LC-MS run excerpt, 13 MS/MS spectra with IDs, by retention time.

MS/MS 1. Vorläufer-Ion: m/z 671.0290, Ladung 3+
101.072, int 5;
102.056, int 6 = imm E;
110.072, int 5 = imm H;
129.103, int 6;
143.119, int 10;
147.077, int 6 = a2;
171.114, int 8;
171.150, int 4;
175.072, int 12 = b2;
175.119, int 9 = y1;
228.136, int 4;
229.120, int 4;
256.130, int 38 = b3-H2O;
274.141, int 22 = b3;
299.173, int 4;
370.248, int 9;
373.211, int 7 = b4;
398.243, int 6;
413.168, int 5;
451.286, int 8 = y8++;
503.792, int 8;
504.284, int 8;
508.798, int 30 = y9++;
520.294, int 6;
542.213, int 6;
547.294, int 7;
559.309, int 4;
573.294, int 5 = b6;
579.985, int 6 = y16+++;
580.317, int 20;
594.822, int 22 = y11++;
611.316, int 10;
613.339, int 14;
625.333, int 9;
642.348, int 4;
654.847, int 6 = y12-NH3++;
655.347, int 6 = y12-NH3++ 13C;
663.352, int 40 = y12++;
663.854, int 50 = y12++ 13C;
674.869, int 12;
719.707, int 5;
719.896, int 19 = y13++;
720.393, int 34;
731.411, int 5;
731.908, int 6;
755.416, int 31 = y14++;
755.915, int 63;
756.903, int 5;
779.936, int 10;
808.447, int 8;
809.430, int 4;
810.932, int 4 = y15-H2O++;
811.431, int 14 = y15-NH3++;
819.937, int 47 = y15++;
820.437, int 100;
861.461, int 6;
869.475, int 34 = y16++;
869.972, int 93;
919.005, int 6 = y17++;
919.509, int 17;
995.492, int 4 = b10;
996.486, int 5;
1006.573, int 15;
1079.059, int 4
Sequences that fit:
1. SSVVEAIHGDDRLTGVTVR	99%
Calculated mass: 2010.0494 Da
Observed mass: 2010.065 Da
Probable co-eluting peptide: GLAGVQPGEEEGPLVDQPGLKPETHK [z=4] - 171.114 (b2) | 299.173 (b4) | 398.243 (b5) | 611.316 (y5) | 1006.573 (y9)

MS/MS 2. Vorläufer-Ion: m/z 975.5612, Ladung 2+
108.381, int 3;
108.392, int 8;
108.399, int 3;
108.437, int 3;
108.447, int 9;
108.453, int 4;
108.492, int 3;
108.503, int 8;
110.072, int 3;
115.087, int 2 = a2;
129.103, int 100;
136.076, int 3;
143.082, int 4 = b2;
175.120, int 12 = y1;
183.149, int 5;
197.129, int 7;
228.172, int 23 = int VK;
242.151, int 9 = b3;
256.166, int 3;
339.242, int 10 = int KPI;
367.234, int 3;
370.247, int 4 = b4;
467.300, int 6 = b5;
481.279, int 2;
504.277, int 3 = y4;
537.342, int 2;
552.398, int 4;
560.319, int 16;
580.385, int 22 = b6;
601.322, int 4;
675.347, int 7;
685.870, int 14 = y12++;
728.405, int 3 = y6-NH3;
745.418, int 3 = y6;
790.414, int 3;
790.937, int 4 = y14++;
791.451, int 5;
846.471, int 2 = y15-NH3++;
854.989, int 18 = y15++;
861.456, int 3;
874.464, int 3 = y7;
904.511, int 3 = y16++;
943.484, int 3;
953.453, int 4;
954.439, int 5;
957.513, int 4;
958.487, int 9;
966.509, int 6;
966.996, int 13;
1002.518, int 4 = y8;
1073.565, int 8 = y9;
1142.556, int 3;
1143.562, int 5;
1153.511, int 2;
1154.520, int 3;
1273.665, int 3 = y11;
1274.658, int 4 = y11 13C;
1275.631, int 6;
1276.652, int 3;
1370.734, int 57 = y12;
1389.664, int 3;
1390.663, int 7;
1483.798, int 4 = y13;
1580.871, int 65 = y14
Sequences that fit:
1. AAVKPIPSIAQEQITIDR	99%
Calculated mass: 1949.0946 Da
Observed mass: 1949.108 Da

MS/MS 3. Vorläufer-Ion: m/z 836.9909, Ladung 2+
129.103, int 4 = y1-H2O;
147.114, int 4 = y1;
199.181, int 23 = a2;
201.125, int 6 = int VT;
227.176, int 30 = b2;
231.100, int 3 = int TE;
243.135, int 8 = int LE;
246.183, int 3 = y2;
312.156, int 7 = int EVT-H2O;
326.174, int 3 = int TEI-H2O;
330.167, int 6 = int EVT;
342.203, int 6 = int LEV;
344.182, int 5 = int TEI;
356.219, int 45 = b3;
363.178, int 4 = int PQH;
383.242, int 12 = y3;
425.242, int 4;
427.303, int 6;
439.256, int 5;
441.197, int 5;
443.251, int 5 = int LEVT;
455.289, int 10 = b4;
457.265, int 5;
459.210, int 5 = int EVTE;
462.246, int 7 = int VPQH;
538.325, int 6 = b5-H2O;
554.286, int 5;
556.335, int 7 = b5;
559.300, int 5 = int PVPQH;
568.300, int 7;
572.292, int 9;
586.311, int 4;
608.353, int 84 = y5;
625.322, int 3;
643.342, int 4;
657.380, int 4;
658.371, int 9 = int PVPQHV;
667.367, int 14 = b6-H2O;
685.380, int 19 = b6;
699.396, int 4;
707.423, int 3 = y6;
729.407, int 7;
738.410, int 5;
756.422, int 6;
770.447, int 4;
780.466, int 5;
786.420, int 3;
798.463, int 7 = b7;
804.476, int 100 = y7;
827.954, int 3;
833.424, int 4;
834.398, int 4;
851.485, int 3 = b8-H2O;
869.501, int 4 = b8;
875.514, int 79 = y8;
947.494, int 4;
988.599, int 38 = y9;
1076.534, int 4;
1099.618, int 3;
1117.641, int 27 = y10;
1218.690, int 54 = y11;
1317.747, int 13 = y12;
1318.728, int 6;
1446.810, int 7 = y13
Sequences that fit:
1. LLEVTEIAPVPQHVK	99%
Calculated mass: 1671.9560 Da
Observed mass: 1671.967 Da

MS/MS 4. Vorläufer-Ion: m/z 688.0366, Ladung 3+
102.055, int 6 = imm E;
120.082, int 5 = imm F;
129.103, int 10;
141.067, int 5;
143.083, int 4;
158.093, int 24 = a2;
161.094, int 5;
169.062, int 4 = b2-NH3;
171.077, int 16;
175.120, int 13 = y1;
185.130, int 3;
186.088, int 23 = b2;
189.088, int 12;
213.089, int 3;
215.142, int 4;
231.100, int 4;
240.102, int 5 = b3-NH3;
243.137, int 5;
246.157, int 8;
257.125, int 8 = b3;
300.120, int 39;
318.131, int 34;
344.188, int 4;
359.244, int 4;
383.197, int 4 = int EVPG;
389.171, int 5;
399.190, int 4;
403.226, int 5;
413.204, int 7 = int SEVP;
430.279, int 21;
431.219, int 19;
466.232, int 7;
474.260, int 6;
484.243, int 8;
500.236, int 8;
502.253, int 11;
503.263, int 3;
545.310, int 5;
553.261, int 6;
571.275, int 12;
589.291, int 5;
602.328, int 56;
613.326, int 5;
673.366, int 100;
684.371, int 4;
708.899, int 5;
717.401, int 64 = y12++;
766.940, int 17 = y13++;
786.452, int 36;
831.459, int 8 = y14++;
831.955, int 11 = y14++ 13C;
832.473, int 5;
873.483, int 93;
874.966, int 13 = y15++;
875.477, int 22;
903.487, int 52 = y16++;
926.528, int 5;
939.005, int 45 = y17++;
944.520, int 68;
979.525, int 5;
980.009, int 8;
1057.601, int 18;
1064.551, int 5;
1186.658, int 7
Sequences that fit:
1. NAAGSEVPGPVLSRYEFIR	90%
Calculated mass: 2061.0643 Da
Observed mass: 2061.088 Da
Probable co-eluting peptide: STELASIAGDALAR [z=2] - 189.088 (b2) | 246.157 (y2) | 318.131 (b3) | 359.244 (y3) | 430.279 (y4) | 431.219 (b4) | 502.253 (b5) | 545.310 (y5) | 602.328 (y6) | 673.366 (y7) | 786.452 (y8) | 873.483 (y9) | 944.520 (y10) | 1057.601 (y11)

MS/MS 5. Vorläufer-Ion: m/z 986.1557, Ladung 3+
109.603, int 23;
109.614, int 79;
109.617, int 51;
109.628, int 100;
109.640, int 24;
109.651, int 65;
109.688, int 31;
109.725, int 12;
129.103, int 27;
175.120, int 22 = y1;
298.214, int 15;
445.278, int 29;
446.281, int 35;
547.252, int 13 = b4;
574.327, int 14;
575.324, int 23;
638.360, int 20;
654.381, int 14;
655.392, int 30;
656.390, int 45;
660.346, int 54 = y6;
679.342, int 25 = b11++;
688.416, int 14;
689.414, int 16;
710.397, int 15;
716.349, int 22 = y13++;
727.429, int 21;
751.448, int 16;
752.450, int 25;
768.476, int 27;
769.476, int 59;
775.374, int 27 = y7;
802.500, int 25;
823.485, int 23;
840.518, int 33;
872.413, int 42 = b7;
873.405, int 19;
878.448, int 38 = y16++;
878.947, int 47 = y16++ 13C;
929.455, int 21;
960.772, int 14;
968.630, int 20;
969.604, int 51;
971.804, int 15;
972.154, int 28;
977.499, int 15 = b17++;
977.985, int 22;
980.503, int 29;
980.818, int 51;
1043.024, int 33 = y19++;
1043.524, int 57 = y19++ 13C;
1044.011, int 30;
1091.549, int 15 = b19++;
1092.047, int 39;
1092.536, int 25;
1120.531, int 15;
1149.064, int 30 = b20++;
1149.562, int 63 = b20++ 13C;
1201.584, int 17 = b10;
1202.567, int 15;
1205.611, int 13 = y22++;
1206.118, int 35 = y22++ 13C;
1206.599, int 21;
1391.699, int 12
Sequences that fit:
1. MQMRPIDLTDRPAPPFSLDDAQGTQR	90%
Calculated mass: 2955.4331 Da
Observed mass: 2955.445 Da

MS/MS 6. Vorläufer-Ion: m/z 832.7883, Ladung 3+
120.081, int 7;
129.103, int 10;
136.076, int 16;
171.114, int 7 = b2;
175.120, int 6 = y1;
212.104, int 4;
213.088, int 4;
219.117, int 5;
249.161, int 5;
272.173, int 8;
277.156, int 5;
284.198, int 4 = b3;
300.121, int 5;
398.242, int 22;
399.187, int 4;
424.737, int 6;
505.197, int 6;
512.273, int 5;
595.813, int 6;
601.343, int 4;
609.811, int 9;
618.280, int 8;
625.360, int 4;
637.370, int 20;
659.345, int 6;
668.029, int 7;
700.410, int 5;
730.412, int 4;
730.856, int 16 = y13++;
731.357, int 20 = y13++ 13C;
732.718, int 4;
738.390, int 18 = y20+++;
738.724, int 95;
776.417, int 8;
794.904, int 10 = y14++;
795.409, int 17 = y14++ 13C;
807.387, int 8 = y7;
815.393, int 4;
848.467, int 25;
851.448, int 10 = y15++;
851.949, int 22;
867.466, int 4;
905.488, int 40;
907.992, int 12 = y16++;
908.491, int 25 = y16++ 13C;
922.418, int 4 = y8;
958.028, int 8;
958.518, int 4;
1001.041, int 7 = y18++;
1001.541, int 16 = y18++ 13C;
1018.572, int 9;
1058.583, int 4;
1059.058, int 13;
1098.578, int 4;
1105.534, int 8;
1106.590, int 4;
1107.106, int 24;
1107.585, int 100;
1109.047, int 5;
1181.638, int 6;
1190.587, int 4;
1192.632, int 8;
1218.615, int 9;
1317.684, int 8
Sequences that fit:
1. IGIPDSVLLKPGRLDDAEMAVMR	90%
Calculated mass: 2495.3240 Da
Observed mass: 2495.343 Da

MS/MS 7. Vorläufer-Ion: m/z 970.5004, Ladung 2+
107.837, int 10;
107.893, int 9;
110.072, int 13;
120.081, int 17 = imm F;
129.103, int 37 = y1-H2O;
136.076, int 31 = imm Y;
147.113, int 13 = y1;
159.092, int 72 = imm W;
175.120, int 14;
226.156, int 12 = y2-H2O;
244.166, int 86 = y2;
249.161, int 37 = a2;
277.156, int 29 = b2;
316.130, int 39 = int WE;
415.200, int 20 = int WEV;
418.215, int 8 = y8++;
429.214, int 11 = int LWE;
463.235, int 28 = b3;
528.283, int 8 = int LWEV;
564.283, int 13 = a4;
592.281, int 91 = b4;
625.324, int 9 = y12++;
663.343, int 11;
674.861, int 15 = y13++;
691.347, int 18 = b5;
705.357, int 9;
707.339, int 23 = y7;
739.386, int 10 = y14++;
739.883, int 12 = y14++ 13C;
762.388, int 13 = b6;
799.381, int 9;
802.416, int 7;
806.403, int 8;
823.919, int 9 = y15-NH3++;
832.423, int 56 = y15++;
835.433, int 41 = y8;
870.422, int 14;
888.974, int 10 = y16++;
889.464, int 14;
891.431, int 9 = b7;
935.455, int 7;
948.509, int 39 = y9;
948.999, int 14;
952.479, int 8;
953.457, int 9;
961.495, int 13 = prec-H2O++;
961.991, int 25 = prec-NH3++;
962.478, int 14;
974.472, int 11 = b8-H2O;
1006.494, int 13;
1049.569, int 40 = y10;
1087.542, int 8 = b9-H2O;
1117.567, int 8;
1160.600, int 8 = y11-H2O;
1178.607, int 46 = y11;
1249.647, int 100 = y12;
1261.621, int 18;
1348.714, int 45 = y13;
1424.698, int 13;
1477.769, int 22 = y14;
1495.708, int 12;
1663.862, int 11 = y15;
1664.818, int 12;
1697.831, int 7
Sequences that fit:
1. YLWEVAETIKDGSGFPK	99%
Calculated mass: 1938.9727 Da
Observed mass: 1938.986 Da

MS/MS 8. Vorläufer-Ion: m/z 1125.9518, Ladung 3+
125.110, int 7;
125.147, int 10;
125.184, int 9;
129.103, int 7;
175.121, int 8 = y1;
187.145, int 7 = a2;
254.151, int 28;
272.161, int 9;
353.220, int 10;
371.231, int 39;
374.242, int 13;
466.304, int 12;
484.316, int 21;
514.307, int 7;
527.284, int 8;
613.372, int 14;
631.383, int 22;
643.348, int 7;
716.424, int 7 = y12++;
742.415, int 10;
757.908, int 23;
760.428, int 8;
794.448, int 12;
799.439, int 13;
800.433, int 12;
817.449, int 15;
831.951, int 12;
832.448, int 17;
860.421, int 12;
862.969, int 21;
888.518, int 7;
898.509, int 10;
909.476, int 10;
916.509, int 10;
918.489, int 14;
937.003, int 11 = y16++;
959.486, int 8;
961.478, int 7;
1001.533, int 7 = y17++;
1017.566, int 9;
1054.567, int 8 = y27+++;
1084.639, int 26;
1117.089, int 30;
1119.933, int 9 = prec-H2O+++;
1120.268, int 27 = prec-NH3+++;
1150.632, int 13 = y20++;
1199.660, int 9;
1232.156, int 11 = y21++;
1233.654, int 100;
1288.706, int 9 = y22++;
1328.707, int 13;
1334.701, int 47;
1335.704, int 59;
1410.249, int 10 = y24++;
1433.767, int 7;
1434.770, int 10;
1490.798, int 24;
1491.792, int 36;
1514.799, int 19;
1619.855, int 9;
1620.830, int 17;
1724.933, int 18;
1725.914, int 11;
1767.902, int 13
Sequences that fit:
1. TIQTLNELYGKIEPDNDRKINTALALFER	90%
Calculated mass: 3374.7834 Da
Observed mass: 3374.834 Da
Probable co-eluting peptide: ATVVLFEGVTPGAVDYSAVVQK [z=2] - 272.161 (b3) | 371.231 (b4) | 374.242 (y3) | 484.316 (b5) | 631.383 (b6) | 760.428 (b7) | 794.448 (y7) | 817.449 (b8) | 909.476 (y8) | 1017.566 (b10) | 1233.654 (y12) | 1334.701 (y13) | 1433.767 (y14) | 1490.798 (y15) | 1619.855 (b16)

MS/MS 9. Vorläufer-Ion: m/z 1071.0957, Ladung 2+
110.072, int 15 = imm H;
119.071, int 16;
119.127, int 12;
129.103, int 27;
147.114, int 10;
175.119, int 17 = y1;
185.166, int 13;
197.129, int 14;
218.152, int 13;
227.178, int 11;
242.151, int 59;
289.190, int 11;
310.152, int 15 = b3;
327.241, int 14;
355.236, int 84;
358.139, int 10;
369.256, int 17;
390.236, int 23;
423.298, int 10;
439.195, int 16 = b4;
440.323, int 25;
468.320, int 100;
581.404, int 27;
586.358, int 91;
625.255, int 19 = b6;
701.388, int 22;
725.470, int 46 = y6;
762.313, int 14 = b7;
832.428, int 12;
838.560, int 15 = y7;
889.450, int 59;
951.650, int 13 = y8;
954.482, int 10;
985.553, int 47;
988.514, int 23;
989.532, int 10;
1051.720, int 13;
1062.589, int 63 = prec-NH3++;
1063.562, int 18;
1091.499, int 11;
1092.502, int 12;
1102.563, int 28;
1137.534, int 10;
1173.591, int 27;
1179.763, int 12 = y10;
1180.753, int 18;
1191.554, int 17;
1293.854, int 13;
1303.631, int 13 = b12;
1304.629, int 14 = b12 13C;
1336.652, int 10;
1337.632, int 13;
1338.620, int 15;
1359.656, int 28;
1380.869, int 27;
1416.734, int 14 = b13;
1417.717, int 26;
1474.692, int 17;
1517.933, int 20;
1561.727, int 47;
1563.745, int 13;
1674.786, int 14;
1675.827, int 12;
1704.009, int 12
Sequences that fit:
1. TAHEGEHSLEVLLPLLQVR	99%
Calculated mass: 2140.1641 Da
Observed mass: 2140.177 Da
Probable co-eluting peptide: AAVILISDGEANVGMDPVTAAK [z=2] - 147.114 (y1) | 218.152 (y2) | 242.151 (b3) | 289.190 (y3) | 355.236 (b4) | 390.236 (y4) | 468.320 (b5) | 581.404 (b6) | 586.358 (y6) | 701.388 (y7) | 832.428 (y8) | 889.450 (y9) | 988.514 (y10) | 1102.563 (y11) | 1173.591 (y12) | 1359.656 (y14) | 1474.692 (y15) | 1561.727 (y16)

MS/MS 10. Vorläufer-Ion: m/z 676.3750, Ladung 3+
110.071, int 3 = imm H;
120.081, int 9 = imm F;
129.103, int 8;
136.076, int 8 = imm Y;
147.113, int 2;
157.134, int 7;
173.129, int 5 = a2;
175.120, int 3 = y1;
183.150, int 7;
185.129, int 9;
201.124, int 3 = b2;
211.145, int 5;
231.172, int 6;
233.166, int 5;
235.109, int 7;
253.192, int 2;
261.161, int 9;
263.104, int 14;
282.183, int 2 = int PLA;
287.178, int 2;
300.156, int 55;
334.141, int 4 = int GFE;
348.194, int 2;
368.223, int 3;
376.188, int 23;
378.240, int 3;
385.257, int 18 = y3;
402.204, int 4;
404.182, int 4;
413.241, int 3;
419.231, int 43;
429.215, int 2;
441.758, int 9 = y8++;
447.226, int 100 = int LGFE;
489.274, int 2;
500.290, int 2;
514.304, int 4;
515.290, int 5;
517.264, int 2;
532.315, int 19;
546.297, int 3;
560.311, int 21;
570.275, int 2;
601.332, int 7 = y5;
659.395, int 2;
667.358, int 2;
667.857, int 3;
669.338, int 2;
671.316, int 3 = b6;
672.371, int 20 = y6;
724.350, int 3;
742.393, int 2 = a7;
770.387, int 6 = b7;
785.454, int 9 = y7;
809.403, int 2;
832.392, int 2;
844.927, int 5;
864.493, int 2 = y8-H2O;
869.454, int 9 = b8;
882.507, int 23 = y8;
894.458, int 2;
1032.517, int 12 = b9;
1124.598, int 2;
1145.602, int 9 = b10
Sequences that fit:
1. SLGFEHVVYLPLATDPLR	99%
Calculated mass: 2026.0888 Da
Observed mass: 2026.103 Da

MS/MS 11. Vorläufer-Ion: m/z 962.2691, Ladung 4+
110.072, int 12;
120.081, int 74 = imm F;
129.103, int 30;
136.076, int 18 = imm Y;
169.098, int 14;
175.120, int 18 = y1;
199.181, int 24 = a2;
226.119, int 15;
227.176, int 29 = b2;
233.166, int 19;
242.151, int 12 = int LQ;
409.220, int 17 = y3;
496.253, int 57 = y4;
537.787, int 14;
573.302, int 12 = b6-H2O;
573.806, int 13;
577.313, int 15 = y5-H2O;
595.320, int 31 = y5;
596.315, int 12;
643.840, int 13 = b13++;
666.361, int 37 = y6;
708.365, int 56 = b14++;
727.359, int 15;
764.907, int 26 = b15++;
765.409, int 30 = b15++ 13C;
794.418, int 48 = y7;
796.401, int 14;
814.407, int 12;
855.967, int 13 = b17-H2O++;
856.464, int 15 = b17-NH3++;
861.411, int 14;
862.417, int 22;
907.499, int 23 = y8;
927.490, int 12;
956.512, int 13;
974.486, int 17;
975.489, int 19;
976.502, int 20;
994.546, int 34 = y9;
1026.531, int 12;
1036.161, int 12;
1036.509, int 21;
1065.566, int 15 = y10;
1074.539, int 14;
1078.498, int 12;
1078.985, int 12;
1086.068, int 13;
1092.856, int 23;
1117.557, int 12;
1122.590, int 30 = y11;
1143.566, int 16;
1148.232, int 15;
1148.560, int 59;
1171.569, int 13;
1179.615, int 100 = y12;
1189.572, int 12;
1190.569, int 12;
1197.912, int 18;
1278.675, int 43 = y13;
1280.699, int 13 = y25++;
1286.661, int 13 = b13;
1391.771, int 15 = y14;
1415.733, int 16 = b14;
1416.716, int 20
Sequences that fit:
1. ILYGGSVKPDNAAELLSLDNVDGLLVGGASLQAVSFSR	90%
Calculated mass: 3845.0211 Da
Observed mass: 3845.047 Da

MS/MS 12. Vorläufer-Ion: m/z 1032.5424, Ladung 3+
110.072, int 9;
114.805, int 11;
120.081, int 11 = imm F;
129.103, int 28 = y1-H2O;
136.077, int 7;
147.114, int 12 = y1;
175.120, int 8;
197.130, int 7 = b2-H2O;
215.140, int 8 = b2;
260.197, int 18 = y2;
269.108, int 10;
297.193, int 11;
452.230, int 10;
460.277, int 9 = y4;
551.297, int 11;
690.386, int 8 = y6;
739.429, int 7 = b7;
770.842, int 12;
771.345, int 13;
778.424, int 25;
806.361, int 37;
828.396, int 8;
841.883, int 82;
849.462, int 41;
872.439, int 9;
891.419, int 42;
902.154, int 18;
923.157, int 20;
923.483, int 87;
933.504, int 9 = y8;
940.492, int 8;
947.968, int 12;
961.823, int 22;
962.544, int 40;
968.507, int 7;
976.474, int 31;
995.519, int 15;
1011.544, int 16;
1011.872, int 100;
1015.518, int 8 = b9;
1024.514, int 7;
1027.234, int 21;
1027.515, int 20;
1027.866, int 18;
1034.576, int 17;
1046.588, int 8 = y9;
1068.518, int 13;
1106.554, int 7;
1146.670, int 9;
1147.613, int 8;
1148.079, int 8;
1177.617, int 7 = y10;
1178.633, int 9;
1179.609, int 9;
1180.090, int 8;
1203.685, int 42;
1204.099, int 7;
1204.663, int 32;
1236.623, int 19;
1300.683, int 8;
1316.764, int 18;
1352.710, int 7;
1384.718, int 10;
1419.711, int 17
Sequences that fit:
1. ITDPAKLM[+15.9949]EFIEQEEKMLKDMVAEIK	90%
Calculated mass: 3094.5640 Da
Observed mass: 3094.605 Da
Probable co-eluting peptide: MHYDLLVHVDSDDAAVLGLALANIVNYR [z=3] - 175.120 (y1) | 269.108 (b2) | 551.297 (y4) | 778.424 (y6) | 849.462 (y7) | 872.439 (b7) | 962.544 (y8) | 1146.670 (y10) | 1203.685 (y11) | 1316.764 (y12)

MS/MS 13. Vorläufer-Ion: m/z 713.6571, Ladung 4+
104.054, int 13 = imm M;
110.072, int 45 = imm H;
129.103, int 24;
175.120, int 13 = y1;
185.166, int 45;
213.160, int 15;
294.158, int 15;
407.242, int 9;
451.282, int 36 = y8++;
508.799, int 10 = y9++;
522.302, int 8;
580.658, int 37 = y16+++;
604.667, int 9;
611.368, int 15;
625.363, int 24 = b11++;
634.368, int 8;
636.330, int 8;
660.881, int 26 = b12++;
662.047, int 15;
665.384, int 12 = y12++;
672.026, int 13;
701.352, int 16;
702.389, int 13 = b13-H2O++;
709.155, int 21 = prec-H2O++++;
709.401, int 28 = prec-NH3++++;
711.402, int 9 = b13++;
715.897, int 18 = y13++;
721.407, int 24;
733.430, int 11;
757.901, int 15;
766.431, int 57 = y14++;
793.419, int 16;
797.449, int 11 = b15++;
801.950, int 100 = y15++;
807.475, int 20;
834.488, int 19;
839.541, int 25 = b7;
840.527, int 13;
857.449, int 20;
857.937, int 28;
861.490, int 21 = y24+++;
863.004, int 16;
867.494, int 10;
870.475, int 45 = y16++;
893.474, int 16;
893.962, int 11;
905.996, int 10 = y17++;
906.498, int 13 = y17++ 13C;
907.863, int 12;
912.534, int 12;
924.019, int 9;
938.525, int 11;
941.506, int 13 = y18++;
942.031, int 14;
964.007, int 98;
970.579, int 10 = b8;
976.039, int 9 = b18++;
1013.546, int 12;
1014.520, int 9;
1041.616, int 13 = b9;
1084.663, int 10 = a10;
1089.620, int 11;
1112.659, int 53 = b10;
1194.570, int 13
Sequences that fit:
1. LRLTILEMAAHATTAIEDATTALIRR	90%
Calculated mass: 2850.5749 Da
Observed mass: 2850.599 Da

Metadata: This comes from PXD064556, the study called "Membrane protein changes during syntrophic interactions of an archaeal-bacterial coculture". The study covers Nitratidesulfovibrio vulgaris str. Hildenborough and Methanococcus maripaludis S2. The study examines how membrane proteins change when the methanogenic archaeon Methanococcus maripaludis grows in syntrophic coculture with the bacterium Desulfovibrio vulgaris. Monocultures of each partner and cocultures were grown anaerobically in CCMA medium to stationary phase, in 5 biological replicates each, and analysed by label-free proteomics. Experimental condition: material: whole cells; medium: CCMA medium, anaerobic, 37 °C; time: stationary phase. Proteins were digested with trypsin. Fragmentation by HCD; spectra measured on Orbitrap Exploris 480.